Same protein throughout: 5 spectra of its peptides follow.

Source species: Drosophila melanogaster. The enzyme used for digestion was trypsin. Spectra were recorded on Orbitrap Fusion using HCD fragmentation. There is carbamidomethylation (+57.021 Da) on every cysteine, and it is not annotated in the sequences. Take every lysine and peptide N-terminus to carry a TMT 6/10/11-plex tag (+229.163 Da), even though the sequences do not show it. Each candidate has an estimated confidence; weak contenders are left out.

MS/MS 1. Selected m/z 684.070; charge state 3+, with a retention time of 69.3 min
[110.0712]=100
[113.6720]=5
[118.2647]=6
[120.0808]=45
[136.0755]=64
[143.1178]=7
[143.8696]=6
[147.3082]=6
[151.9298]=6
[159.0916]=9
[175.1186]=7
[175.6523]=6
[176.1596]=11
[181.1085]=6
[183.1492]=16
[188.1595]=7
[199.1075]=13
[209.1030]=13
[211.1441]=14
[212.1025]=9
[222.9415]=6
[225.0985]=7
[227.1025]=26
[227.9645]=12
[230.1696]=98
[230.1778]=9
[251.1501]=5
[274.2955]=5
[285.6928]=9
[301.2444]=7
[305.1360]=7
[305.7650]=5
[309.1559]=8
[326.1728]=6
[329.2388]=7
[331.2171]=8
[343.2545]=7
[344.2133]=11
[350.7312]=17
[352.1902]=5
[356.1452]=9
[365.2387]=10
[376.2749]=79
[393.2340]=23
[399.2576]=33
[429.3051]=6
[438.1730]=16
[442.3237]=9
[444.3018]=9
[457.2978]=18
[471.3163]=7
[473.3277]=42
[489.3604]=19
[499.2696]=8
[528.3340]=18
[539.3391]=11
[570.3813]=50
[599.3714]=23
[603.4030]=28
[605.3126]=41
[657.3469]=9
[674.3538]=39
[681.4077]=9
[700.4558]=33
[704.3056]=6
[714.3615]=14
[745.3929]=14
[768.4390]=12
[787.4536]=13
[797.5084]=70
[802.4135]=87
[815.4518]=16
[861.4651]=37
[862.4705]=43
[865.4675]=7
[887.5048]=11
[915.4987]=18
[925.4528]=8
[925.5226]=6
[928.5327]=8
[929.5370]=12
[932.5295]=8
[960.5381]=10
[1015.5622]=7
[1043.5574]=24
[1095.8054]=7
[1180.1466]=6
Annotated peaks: 376.2749 -> y1, 489.3604 -> y2, 603.4030 -> y3, 700.4558 -> y4, 350.7312 -> y4++, 797.5084 -> y5, 399.2576 -> y5++, 331.2171 -> b1, 444.3018 -> b2, 674.3538 -> b4, 745.3929 -> b5, 802.4135 -> b6, 915.4987 -> b7, 1043.5574 -> b8, 887.5048 -> a7, 1015.5622 -> a8, 309.1559 -> PPN internal, 230.1696 -> intact tag
Peptide: TIDDAGLQPLPPNLK, probability 0.99

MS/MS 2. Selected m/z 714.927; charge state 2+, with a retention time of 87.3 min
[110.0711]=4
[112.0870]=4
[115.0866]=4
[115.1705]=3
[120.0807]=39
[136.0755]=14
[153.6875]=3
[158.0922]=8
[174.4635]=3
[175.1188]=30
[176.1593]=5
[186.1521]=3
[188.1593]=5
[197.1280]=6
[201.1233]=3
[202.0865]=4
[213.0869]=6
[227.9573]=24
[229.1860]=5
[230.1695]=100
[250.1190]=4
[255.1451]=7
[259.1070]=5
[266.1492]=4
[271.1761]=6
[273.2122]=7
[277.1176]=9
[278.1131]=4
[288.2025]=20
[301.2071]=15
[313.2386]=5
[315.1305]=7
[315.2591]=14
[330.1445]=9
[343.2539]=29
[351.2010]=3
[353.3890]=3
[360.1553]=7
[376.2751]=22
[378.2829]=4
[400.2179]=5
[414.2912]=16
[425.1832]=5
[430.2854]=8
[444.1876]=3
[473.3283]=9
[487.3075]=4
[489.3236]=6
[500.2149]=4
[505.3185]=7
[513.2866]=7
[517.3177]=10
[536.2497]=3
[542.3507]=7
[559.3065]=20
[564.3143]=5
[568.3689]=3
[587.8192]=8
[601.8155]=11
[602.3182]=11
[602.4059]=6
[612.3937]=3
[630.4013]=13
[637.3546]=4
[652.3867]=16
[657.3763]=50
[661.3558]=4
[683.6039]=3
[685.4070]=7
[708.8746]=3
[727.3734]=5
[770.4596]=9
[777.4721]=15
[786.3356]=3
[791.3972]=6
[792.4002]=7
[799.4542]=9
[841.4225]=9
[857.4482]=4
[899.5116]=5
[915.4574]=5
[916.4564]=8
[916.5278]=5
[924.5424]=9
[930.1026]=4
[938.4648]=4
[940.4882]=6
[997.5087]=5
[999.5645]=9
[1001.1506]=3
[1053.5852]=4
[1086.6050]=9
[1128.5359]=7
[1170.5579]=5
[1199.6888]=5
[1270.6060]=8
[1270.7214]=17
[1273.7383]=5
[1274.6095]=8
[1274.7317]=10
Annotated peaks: 376.2751 -> y1, 505.3185 -> y2, 652.3867 -> y3, 799.4542 -> y4, 999.5645 -> y6, 1086.6050 -> y7, 343.2539 -> b1, 430.2854 -> b2, 517.3177 -> b3, 630.4013 -> b4, 777.4721 -> b5, 924.5424 -> b6, 1053.5852 -> b7, 487.3075 -> y2-H2O, 612.3937 -> b4-H2O, 315.2591 -> a1, 489.3236 -> a3, 602.4059 -> a4, 120.0807 -> imm(F), 230.1695 -> intact tag
Peptide: LSSLFFEK, probability 0.99

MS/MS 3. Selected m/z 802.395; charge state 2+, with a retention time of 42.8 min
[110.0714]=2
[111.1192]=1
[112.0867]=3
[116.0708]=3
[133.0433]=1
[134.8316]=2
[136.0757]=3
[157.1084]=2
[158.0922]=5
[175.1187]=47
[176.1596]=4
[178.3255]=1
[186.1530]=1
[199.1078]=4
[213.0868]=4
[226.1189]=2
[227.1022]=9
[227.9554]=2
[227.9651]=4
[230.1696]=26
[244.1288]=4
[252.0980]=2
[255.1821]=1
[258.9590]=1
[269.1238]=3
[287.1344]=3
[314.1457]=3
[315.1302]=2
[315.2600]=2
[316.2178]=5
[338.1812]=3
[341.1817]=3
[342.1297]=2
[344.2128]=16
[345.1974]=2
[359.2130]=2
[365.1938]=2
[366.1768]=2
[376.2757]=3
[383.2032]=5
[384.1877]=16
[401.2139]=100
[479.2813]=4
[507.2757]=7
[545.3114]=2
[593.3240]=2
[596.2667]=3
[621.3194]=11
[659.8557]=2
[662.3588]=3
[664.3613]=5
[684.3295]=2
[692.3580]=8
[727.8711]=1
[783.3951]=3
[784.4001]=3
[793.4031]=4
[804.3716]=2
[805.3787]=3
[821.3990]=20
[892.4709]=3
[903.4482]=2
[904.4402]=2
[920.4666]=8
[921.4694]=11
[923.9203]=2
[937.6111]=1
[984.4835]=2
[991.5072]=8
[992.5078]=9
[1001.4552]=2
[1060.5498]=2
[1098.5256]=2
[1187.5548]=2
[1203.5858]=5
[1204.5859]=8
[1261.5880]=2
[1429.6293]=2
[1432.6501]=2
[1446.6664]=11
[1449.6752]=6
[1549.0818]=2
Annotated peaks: 175.1187 -> y1, 401.2139 -> y3, 684.3295 -> y6, 783.3951 -> y7, 344.2128 -> b1, 507.2757 -> b2, 621.3194 -> b3, 692.3580 -> b4, 821.3990 -> b5, 920.4666 -> b6, 991.5072 -> b7, 1203.5858 -> b9, 157.1084 -> y1-H2O, 158.0922 -> y1-NH3, 287.1344 -> y2-NH3, 383.2032 -> y3-H2O, 384.1877 -> y3-NH3, 596.2667 -> y5-NH3, 804.3716 -> b5-NH3, 903.4482 -> b6-NH3, 316.2178 -> a1, 479.2813 -> a2, 593.3240 -> a3, 664.3613 -> a4, 793.4031 -> a5, 892.4709 -> a6, 199.1078 -> PE-CO internal, 213.0868 -> PD internal, 227.1022 -> PE internal, 315.1302 -> NAE internal, 342.1297 -> DPE internal, 112.0867 -> imm(R-NH3), 136.0757 -> imm(Y), 230.1696 -> intact tag, 784.4001 -> y7 isotope, 992.5078 -> b7 isotope
Peptide: NYNAEVAPDPER, probability 0.99

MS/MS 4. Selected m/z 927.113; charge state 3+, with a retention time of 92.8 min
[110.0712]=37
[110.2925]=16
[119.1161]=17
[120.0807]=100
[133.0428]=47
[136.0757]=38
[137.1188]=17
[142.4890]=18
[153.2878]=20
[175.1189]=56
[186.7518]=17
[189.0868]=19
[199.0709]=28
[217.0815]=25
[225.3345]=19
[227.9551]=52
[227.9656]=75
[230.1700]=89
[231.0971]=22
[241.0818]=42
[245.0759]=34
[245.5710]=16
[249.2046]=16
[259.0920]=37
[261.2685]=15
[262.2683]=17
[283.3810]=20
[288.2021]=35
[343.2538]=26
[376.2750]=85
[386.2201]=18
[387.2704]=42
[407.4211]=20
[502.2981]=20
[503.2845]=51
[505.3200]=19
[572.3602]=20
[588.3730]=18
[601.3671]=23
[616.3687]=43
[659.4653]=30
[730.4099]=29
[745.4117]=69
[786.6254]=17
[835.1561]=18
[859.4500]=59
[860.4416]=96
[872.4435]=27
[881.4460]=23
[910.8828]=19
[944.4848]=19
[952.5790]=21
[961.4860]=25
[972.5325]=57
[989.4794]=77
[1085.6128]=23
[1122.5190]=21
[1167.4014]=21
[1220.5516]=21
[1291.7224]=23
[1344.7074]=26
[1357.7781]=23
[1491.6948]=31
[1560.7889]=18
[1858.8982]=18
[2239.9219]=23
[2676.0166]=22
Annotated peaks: 175.1189 -> y1, 288.2021 -> y2, 387.2704 -> y3, 502.2981 -> y4, 601.3671 -> y5, 730.4099 -> y6, 859.4500 -> y7, 972.5325 -> y8, 1085.6128 -> y9, 343.2538 -> b1, 503.2845 -> b2, 616.3687 -> b3, 745.4117 -> b4, 860.4416 -> b5, 989.4794 -> b6, 1220.5516 -> b8, 588.3730 -> a3, 961.4860 -> a6, 133.0428 -> imm(C(cam)), 230.1700 -> intact tag
Peptide: LCLEDECASEEEIIEEVDVIR, probability 0.99

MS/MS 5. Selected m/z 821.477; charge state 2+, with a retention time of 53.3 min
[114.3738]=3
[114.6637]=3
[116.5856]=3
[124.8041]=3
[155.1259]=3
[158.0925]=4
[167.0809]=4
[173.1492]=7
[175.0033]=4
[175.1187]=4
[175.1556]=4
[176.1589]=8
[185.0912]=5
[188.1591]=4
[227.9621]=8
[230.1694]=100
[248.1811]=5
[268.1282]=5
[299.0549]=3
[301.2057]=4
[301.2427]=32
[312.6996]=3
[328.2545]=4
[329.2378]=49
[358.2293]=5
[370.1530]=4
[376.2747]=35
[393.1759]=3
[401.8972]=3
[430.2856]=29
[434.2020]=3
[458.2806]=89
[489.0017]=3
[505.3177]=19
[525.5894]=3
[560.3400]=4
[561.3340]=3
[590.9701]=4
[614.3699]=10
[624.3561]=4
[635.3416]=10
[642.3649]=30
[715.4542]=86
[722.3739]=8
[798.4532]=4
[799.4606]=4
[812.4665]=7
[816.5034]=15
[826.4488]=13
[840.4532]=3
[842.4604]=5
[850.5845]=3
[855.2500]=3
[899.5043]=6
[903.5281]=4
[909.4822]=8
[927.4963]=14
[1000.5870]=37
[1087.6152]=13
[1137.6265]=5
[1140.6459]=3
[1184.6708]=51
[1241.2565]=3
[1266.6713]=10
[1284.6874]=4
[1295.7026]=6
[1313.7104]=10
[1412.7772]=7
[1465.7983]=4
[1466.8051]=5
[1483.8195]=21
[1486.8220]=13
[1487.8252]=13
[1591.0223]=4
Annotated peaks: 376.2747 -> y1, 505.3177 -> y2, 715.4542 -> y4, 816.5034 -> y5, 903.5281 -> y6, 1000.5870 -> y7, 1087.6152 -> y8, 1184.6708 -> y9, 1313.7104 -> y10, 329.2378 -> b1, 458.2806 -> b2, 642.3649 -> b4, 826.4488 -> b6, 927.4963 -> b7, 1137.6265 -> b9, 1266.6713 -> b10, 1295.7026 -> y10-H2O, 624.3561 -> b4-H2O, 909.4822 -> b7-H2O, 301.2427 -> a1, 430.2856 -> a2, 614.3699 -> a4, 798.4532 -> a6, 899.5043 -> a7, 812.4665 -> prec-H2O++, 167.0809 -> PS-H2O internal, 185.0912 -> PS internal, 230.1694 -> intact tag, 799.4606 -> a6 isotope
Peptide: VEPSPSTPLEK, probability 0.99

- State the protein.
  Signal recognition particle subunit SRP72 (Srp72, Q5BHY9).

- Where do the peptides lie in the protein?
  LSSLFFEK (74-81), TIDDAGLQPLPPNLK (97-111), LCLEDECASEEEIIEEVDVIR (202-222), VEPSPSTPLEK (535-545), NYNAEVAPDPER (560-571).

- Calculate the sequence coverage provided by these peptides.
  The sequence coverage is 67 of 650 residues, equal to 10%.